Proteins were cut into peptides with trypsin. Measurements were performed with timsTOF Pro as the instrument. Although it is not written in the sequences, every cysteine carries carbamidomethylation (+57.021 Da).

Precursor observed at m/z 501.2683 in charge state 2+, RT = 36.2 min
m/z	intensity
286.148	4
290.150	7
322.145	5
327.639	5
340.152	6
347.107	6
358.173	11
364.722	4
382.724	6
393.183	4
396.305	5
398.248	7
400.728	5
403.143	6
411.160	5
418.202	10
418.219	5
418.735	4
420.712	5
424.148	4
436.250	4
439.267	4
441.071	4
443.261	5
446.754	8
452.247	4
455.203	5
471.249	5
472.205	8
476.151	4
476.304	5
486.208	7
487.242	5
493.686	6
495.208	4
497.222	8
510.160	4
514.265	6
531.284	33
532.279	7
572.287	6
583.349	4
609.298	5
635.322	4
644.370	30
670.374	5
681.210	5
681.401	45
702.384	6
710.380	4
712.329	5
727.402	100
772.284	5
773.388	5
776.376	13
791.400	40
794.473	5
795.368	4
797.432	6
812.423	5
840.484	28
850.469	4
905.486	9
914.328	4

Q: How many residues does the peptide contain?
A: It has 8 residues.

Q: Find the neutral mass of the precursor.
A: 1000.522 Da, calculated as (m/z − 1.00728) × 2.

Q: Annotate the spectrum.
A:
mz,ion
290.150,y2 +DR
418.202,y3 +Q
531.284,y4 +L
644.370,y5 +I
791.400,y6 +M[Oxidation]
358.173,b3 +PIM[Oxidation]
514.265,y4-NH3
727.402,y6-CH4SO
773.388,y6-H2O
840.484,y7-CH4SO

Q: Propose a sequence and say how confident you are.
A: {"PIM[Oxidation]ILQDR": 0.99}

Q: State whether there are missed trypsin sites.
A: None were missed.

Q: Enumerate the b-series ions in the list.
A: b3.

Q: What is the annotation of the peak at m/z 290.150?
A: At m/z 290.150 the ion is y2, which denotes the last 2 residues (DR), charge 1+.

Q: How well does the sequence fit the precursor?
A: The deviation from the calculated m/z of 501.2761 is -15.5 ppm.